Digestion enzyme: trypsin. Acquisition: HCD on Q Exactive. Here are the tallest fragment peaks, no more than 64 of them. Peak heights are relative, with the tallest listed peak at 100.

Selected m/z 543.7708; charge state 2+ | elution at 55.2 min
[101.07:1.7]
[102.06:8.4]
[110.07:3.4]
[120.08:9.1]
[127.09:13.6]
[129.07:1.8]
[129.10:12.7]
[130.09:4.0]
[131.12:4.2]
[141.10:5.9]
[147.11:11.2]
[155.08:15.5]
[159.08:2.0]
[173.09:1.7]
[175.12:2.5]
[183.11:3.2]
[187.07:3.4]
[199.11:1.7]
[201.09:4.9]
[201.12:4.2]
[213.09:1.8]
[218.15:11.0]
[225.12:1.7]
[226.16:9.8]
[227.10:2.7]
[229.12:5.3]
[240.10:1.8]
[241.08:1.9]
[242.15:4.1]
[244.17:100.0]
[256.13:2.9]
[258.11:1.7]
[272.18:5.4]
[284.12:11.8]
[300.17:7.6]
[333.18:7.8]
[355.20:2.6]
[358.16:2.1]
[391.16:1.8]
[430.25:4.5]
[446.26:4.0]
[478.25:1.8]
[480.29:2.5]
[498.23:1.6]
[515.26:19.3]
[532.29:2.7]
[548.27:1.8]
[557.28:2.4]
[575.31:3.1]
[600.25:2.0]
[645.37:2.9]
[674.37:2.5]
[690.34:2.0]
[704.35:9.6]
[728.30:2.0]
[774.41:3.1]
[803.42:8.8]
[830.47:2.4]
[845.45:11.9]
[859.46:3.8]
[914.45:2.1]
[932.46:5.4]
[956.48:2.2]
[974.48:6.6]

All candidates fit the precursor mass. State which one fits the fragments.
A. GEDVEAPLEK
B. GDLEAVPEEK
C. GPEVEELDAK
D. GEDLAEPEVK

C, sequence GPEVEELDAK.

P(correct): 99%
Labelled peaks: 147.11 y1, 218.15 y2, 333.18 y3, 446.26 y4, 575.31 y5, 704.35 y6, 803.42 y7, 932.46 y8, 515.26 y9++, 155.08 b2, 284.12 b3, 129.10 y1-H2O, 130.09 y1-NH3, 201.12 y2-NH3, 914.45 y8-H2O, 127.09 a2, 256.13 a3, 358.16 internal EVE, 102.06 Imm-E